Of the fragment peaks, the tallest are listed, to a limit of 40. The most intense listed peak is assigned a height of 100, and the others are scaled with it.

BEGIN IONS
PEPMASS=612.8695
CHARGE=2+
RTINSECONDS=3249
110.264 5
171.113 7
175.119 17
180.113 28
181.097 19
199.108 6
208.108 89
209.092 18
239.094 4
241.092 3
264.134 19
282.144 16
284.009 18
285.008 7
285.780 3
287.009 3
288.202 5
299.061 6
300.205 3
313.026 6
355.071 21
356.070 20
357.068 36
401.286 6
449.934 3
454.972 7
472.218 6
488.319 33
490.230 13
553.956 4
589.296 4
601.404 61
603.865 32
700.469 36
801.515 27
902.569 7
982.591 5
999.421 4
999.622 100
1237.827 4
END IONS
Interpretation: QPPTTVLSLLR
Posterior probability: 99%
PTMs: none; Chemical formula: C55H97N15O16; Calculated monoisotopic mass: 1223.7238 Da; Matched intensity: 66%; Protein match: Methyl-CpG-binding domain protein 5 (MBD5, Q9P267); Residues: 661-671
Peak assignments: 175.12 y1; 288.20 y2; 401.29 y3; 488.32 y4; 601.40 y5; 700.47 y6; 801.52 y7; 902.57 y8; 999.62 y9; 982.59 y9-NH3; 208.11 b2-H2O; 209.09 b2-NH3; 603.87 precursor-H2O++; 171.11 PT-CO internal; 181.10 PT-H2O internal; 199.11 PT internal

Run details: Sample from Homo sapiens. Digestion: trypsin. Fragmentation technique: HCD.